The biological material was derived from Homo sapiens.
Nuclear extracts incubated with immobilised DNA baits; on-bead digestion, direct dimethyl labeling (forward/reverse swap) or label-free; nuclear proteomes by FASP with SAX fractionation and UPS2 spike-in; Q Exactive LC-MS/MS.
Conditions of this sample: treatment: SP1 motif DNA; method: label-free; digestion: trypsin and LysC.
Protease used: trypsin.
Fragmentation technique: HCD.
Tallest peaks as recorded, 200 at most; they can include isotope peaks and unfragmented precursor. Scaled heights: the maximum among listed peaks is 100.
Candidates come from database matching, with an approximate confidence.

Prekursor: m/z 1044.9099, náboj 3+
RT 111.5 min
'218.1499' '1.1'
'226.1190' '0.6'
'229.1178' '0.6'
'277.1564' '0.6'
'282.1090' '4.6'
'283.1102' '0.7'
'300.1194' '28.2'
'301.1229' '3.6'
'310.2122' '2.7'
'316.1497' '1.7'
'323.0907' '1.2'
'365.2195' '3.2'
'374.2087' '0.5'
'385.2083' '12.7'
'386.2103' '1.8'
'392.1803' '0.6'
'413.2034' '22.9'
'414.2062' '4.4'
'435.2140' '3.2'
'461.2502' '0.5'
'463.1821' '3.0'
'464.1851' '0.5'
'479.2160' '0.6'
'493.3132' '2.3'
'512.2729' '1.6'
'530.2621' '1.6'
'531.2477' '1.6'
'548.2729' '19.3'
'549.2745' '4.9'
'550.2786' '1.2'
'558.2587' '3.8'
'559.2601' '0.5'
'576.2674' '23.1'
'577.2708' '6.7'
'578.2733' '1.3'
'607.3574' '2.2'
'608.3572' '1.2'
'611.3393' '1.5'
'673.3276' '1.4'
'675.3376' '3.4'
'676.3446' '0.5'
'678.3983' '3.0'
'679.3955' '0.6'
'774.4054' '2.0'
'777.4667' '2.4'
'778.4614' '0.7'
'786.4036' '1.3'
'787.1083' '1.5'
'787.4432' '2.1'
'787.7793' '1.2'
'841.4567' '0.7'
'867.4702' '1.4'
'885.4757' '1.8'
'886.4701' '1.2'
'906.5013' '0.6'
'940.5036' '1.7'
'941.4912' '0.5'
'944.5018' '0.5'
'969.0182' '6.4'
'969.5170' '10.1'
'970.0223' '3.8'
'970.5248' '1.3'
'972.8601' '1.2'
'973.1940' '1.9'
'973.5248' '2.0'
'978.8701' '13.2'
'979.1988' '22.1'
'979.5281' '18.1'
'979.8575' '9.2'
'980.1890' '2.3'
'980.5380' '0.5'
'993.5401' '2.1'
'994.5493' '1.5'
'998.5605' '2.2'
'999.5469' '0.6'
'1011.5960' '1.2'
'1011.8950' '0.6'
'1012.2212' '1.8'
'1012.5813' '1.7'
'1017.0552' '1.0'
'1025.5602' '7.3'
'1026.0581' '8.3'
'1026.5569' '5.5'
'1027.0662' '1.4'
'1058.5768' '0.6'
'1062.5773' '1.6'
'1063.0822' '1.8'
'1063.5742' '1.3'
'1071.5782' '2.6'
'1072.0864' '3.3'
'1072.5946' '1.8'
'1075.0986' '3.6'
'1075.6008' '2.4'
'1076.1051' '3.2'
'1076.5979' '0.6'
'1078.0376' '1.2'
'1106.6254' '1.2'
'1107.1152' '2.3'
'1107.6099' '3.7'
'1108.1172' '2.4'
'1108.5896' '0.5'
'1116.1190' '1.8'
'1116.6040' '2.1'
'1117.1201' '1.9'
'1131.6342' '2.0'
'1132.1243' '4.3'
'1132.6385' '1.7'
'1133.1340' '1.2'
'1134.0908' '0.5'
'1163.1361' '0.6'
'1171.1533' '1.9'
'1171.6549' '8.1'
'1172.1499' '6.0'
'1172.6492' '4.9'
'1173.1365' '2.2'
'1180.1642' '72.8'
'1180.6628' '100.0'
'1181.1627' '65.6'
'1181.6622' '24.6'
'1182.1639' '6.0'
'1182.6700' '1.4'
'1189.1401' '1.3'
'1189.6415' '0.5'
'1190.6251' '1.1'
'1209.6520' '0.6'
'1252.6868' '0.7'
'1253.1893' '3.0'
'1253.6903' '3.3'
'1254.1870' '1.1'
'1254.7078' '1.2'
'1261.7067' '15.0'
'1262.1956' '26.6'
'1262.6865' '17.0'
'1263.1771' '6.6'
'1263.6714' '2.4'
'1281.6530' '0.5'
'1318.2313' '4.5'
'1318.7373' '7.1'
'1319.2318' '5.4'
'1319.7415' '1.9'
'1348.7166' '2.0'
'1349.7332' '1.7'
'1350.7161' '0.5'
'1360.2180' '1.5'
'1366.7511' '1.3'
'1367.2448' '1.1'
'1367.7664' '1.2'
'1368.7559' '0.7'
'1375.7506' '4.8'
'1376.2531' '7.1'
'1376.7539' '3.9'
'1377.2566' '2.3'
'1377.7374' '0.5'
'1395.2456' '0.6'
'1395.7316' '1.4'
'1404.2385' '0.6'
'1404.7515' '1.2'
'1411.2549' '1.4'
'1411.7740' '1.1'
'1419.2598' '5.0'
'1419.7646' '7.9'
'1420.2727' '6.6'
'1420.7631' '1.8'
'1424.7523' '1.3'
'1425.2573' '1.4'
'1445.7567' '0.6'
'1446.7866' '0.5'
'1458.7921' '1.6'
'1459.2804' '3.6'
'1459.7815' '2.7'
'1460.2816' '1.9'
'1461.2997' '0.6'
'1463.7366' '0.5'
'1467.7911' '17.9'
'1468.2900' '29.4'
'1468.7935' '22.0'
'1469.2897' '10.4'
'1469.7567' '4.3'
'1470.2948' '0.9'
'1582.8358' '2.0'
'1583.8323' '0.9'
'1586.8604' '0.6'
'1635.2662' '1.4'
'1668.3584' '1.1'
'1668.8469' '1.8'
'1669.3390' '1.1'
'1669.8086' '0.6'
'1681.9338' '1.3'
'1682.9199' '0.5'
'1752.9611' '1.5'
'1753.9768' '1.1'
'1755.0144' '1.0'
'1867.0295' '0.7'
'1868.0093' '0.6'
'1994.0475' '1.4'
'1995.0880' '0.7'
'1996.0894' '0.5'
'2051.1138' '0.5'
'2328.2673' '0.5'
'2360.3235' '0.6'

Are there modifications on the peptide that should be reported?
The answer is no.

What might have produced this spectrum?
VVPSDLYPLVLGFLRDNQLSEVANKFAK (99%)

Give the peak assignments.
218.1499 (y2); 365.2195 (y3); 493.3132 (y4); 607.3574 (y5); 678.3983 (y6); 777.4667 (y7); 906.5013 (y8); 993.5401 (y9); 1106.6254 (y10); 1348.7166 (y12); 1463.7366 (y13); 940.5036 (y16(2+)); 969.0182 (y17(2+)); 1025.5602 (y18(2+)); 1075.0986 (y19(2+)); 1131.6342 (y20(2+)); 1180.1642 (y21(2+)); 1261.7067 (y22(2+)); 1318.2313 (y23(2+)); 1375.7506 (y24(2+)); 1419.2598 (y25(2+)); 1467.7911 (y26(2+)); 978.8701 (y26(3+)); 611.3393 (b6); 774.4054 (b7); 1445.7567 (y13-18); 1017.0552 (y18-17(2+)); 1171.1533 (y21-18(2+)); 1171.6549 (y21-17(2+)); 1252.6868 (y22-18(2+)); 1253.1893 (y22-17(2+)); 1366.7511 (y24-18(2+)); 1458.7921 (y26-18(2+)); 1459.2804 (y26-17(2+)); 229.1178 (int DL); 277.1564 (int LY); 282.1090 (int PSD-18); 300.1194 (int PSD); 310.2122 (int PLV); 316.1497 (int SDL); 374.2087 (int LYP); 392.1803 (int DLY); 413.2034 (int PSDL); 461.2502 (int ANKF); 479.2160 (int SDLY); 576.2674 (int PSDLY); 283.1102 (int PSD-18 M+1); 301.1229 (int PSD M+1); 414.2062 (int PSDL M+1); 577.2708 (int PSDLY M+1); 578.2733 (int PSDLY M+2); 608.3572 (y5 M+1); 679.3955 (y6 M+1); 969.5170 (y17(2+) M+1); 970.0223 (y17(2+) M+2); 970.5248 (y17(2+) M+3); 979.1988 (y26(3+) M+1); 979.5281 (y26(3+) M+2); 979.8575 (y26(3+) M+3); 994.5493 (y9 M+1); 1026.0581 (y18(2+) M+1); 1026.5569 (y18(2+) M+2); 1027.0662 (y18(2+) M+3); 1075.6008 (y19(2+) M+1); 1076.1051 (y19(2+) M+2); 1076.5979 (y19(2+) M+3); 1172.1499 (y21-17(2+) M+1); 1172.6492 (y21-17(2+) M+2); 1180.6628 (y21(2+) M+1); 1181.1627 (y21(2+) M+2); 1181.6622 (y21(2+) M+3); 1253.6903 (y22-17(2+) M+1); 1254.1870 (y22-17(2+) M+2); 1318.7373 (y23(2+) M+1); 1319.2318 (y23(2+) M+2); 1319.7415 (y23(2+) M+3); 1367.2448 (y24-18(2+) M+1); 1376.2531 (y24(2+) M+1); 1376.7539 (y24(2+) M+2); 1377.2566 (y24(2+) M+3); 1419.7646 (y25(2+) M+1); 1420.2727 (y25(2+) M+2); 1420.7631 (y25(2+) M+3); 1459.7815 (y26-17(2+) M+1); 1460.2816 (y26-17(2+) M+2); 1468.2900 (y26(2+) M+1); 1468.7935 (y26(2+) M+2); 1469.2897 (y26(2+) M+3)